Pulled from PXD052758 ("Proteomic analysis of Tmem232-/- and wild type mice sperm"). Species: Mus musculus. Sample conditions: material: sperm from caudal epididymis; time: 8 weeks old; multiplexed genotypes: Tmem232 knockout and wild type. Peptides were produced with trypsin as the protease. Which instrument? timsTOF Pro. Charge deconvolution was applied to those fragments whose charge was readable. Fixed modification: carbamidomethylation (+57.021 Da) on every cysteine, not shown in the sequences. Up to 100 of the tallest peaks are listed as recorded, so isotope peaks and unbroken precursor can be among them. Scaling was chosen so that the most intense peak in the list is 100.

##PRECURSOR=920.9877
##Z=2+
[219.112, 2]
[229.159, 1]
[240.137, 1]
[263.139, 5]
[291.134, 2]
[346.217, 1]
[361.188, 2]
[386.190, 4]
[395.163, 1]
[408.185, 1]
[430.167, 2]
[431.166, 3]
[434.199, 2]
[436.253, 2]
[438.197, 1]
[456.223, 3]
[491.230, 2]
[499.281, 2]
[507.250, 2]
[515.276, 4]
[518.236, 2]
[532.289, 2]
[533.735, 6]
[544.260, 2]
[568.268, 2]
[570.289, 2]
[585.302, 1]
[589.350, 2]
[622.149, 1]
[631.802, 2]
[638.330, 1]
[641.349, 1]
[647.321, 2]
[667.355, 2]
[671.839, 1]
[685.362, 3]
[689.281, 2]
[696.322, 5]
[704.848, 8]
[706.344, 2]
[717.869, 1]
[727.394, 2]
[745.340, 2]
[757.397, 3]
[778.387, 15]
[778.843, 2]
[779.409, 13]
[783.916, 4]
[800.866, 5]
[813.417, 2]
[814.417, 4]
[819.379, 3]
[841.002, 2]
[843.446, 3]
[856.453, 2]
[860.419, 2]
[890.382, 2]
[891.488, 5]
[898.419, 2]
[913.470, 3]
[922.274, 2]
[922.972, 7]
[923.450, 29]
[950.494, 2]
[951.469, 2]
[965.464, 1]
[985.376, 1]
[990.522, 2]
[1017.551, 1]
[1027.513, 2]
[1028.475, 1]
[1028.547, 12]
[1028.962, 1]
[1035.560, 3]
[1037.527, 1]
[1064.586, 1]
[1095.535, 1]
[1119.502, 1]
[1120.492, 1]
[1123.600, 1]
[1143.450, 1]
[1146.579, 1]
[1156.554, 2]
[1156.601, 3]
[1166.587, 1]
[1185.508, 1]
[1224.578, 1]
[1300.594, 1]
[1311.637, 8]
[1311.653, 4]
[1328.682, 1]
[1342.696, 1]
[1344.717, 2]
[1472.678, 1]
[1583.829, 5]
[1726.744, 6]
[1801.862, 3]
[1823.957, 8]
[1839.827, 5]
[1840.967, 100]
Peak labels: 507.250 (y5); 891.488 (y9); 1028.547 (y10 +H); 1156.601 (y11 +Q); 1342.696 (y12 +W); 671.839 (y12^2); 1583.829 (y14 +QL); 499.281 (b5); 685.362 (b6 +W); 813.417 (b7 +Q); 950.494 (b8 +H); 532.289 (b9^2 +L); 570.289 (y11-NH3^2); 783.916 (y14-NH3^2); 240.137 (b3-H2O); 667.355 (b6-H2O); 1840.967 (prec)
Ranked matches: {"ASVQLWQHLGTLSTGSR": "very likely"}
Modifications: none
Precursor error: +0.9 ppm
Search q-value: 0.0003
Protein: IQ domain-containing protein N (Iqcn, A0A1D5RMD1)
Organism: Mus musculus
Observed mass: 1839.961 Da